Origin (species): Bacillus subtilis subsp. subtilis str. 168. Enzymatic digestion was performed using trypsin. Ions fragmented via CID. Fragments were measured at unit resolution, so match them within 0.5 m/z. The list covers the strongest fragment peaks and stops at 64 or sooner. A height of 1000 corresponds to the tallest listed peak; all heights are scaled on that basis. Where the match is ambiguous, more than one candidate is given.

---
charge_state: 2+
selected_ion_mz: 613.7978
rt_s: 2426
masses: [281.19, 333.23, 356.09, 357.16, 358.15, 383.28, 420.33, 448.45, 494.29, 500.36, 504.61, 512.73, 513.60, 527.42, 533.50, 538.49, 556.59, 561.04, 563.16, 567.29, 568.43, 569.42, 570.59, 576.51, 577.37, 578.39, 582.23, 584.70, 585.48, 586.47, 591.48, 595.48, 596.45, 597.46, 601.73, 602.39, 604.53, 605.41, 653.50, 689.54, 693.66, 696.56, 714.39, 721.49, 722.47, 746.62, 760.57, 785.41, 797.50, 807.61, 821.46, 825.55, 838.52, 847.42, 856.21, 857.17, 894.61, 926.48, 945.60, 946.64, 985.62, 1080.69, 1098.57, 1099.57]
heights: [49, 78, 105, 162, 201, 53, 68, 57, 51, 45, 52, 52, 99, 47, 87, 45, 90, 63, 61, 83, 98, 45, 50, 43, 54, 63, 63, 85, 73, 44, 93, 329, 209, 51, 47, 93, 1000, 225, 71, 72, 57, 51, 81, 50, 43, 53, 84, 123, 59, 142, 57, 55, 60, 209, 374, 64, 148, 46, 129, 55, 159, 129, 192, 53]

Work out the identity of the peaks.
333.23 y2
604.53 parent-H2O 2+
696.56 y5
807.61 y6-H2O
825.55 y6
894.61 b7
985.62 y7
1080.69 b8
1098.57 y8
1099.57 y8 iso1

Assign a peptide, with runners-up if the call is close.
1) KLC[Carbamidomethyl]EEYAWK: 99%

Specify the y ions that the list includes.
y2, y5, y6, y7 and y8.

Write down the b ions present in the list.
b7 and b8.